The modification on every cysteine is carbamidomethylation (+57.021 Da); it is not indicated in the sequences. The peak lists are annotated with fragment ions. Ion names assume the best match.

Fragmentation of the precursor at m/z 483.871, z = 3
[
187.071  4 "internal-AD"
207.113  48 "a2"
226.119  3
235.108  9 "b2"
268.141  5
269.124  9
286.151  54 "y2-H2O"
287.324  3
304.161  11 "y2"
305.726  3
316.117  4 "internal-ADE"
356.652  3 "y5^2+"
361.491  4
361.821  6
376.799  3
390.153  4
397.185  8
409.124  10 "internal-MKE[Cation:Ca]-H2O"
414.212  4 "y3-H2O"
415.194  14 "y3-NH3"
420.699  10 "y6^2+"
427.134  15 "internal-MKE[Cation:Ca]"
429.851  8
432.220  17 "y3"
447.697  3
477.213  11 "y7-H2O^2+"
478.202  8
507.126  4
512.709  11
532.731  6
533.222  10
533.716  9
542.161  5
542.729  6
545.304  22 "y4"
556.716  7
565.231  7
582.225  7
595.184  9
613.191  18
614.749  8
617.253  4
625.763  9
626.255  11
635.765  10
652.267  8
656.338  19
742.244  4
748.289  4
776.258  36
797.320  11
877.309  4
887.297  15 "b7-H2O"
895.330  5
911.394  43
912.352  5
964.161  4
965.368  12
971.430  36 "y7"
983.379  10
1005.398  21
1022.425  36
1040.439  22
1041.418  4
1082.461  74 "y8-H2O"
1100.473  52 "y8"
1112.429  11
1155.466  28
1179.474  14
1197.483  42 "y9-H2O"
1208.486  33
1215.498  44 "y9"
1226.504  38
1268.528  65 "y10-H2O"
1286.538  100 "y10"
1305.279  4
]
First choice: YADEMKEIQER, carrying a calcium ion in place of two protons (+37.947 Da) at an undetermined site, probable, 90%
Protein match: Transcriptional regulator protein Pur-beta (PURB, Q96QR8)
Species: Homo sapiens
Measured neutral mass: 1448.591 Da

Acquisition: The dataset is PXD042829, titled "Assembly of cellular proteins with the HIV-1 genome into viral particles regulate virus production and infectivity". The analysed material came from Homo sapiens. Sample conditions: strain: Jurkat Flp-In T-REx; material: GFP-trap immunoprecipitate from cell lysate. Enzyme: trypsin. Spectrometer: Q Exactive. These are deconvoluted peaks, so an ion of higher charge, the precursor included, can appear at its 1+ m/z.